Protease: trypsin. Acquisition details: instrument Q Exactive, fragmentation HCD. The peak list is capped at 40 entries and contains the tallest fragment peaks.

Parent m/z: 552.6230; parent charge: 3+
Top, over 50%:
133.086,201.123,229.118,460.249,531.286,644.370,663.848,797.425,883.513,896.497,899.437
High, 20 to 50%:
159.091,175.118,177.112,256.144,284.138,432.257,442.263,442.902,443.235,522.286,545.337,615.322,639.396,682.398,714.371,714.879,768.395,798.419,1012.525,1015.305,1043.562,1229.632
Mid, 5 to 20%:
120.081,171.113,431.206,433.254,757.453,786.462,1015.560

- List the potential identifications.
  VETPWFVDHLSLGR (prob. 99%)

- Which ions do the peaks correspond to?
  b2 = 229.118 | a2 = 201.123 | y11(2+) = 663.848 | y7 = 797.425 | y8 = 896.497 | y6 = 682.398 | y9 = 1043.562 | int. PW = 284.138 | y4 = 432.257 | y1 = 175.118 | y12(2+) 13C = 714.879 | y5 = 545.337 | y12(2+) = 714.371 | y10(2+) = 615.322 | int. PW-CO = 256.144 | y9(2+) = 522.286 | imm(W) = 159.091 | y11(3+) 13C = 443.235 | y11(3+) = 442.902 | y10 = 1229.632 | int. PWF = 431.206 | imm(F) = 120.081 | int. LG = 171.113
Further peaks fit a co-eluting peptide: TPDRAAVGMILAGLDR, charge 3, m/z 552.64; its peaks: y4 = 460.249 | y5 = 531.286 | y6 = 644.370 | y7 = 757.453 | b8 = 768.395 | b9 = 899.437 | b10 = 1012.525